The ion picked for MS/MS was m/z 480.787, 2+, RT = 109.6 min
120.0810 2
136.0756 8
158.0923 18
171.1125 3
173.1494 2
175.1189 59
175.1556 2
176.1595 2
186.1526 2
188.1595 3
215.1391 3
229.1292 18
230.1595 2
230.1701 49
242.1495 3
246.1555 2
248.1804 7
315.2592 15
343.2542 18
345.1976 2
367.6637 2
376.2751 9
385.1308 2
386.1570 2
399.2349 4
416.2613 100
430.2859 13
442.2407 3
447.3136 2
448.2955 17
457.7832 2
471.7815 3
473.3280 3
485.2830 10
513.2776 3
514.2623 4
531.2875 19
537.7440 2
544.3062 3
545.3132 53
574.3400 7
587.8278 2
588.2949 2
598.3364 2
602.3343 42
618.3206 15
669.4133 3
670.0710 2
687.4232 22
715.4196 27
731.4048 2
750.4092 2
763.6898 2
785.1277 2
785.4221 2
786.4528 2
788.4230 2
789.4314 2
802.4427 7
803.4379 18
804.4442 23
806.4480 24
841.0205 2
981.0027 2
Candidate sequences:
- (tmt)-LSN(deam)GLAR | 99%
Intensity explained: 71%
Backbone bonds with an ion: 6 of 6
Protein match: Drebrin (DBN1, Q16643)
Protein positions: 133-139
Organism: Homo sapiens
Residues the ladder does not order: none
Matched peaks: y4 at 416.2613, y1 at 175.1189, b3 at 545.3132, intact tag at 230.1701, b4 at 602.3343, b5 at 715.4196, a5 at 687.4232, y5 at 531.2875, y2-NH3 at 229.1292, y1-NH3 at 158.0923, b1 at 343.2542, a1 at 315.2592, y6 at 618.3206, b2 at 430.2859, a4 at 574.3400, y4-NH3 at 399.2349, y5-NH3 at 514.2623, prec-H2O^2 at 471.7815, int. GLA at 242.1495, int. GL at 171.1125, y2 at 246.1555, b6 at 786.4528

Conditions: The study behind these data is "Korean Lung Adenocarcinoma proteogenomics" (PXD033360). Taxon: Homo sapiens. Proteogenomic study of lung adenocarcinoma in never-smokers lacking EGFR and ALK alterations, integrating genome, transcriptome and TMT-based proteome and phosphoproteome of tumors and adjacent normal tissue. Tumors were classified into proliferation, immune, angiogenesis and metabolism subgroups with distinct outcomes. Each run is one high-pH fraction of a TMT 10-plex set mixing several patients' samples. Recorded for this sample: material: lung tissue; clinical group: never-smoker lung adenocarcinoma without EGFR or ALK alteration; extract: tryptic peptides, high-pH reversed-phase fraction, global proteome; fraction: 16. Protease for the digest: trypsin. Fragmentation: HCD; instrument: Q Exactive.